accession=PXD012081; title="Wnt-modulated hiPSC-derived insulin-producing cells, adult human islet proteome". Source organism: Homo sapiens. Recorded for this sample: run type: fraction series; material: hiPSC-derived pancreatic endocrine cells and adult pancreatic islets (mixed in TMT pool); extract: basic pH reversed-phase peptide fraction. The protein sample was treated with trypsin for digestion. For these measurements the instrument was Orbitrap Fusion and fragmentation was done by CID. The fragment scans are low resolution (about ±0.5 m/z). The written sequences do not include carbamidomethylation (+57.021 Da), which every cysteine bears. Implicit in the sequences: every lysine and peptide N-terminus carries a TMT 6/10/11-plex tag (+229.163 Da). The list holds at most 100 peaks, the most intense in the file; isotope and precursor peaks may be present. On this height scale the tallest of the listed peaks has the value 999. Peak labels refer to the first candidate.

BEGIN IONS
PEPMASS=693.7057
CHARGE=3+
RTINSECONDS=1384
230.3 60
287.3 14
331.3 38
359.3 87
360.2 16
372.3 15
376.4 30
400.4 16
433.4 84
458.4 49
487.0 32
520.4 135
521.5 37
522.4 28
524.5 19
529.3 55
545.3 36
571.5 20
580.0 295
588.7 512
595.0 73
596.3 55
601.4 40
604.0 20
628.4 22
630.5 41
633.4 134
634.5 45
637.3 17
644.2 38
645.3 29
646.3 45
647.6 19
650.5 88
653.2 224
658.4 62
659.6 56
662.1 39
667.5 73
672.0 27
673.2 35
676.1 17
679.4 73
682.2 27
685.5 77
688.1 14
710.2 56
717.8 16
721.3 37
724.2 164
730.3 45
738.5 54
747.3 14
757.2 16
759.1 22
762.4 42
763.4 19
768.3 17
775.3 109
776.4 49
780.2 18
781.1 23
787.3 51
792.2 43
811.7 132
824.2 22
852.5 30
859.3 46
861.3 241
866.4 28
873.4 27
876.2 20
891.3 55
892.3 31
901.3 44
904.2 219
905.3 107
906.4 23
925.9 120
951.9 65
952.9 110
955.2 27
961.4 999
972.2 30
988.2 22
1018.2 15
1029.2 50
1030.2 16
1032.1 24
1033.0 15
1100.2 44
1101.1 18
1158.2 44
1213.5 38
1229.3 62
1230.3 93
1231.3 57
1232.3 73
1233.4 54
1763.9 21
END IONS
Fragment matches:
376.4,y1 +K
433.4,y2 +G
520.4,y3 +S
633.4,y4 +I
762.4,y5 +E
588.7,y8++ +QRE
653.2,y9++ +E
811.7,y12++ +STE
861.3,y13++ +V
359.3,b1 +E
458.4,b2 +V
545.3,b3 +S
646.3,b4 +T
775.3,b5 +E
904.2,b6 +E
595.0,b8++ +QR
724.2,b10++ +EE
824.2,b12++ +IS
873.4,y6-H2O
628.4,b4-H2O
650.5,b9-H2O++
331.3,a1
360.2,b1 13C
521.5,y3 13C
634.5,y4 13C
763.4,y5 13C
776.4,b5 13C
905.3,b6 13C
Sequences that fit:
1. EVSTEEQREEISGK - 99%
Molecular formula: C81[13C]8H149N21[15N]2O33
Theoretical neutral mass: 2078.0897 Da
Protein match: Hypoxia up-regulated protein 1 (HYOU1, Q9Y4L1)
Location: 761-774